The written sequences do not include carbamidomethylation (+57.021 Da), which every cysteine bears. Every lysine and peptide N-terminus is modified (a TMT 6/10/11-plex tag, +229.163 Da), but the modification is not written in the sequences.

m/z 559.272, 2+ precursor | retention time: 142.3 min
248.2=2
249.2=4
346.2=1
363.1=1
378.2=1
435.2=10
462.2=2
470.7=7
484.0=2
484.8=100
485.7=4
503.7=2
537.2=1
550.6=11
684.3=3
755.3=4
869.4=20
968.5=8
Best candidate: FCFANVM
Chance of being right: 0.99
Mods: only the fixed ones
Formula: C48[13C]4H77N10[15N]O12S2
Monoisotopic mass: 1116.5299 Da
Share of listed intensity explained: 28%
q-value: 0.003
Source protein: Copii-coated vesicle protein (PAPYR_4655, A0ABQ8UJE8)
Position in protein: 90-96
Protein's organism: Paratrimastix pyriformis
Precursor neutral mass: 1116.529 Da
Cleavage: one end was not made by the enzyme
Peak assignments: 249.2 y2+ | 363.1 y3+ | 684.3 b3+ | 755.3 b4+ | 869.4 b5+ | 968.5 b6+ | 550.6 p-H2O++

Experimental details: Sample organism: Paratrimastix pyriformis. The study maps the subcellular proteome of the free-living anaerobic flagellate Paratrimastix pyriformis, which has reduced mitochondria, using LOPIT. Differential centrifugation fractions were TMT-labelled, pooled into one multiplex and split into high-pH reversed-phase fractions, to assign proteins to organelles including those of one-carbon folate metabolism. The sample: material: cells; tmt channels: differential centrifugation subcellular fractions (LOPIT). Cleaved with trypsin. MS instrument: Orbitrap Fusion | fragmentation: CID. Fragments were measured at unit resolution, so match them within 0.5 m/z.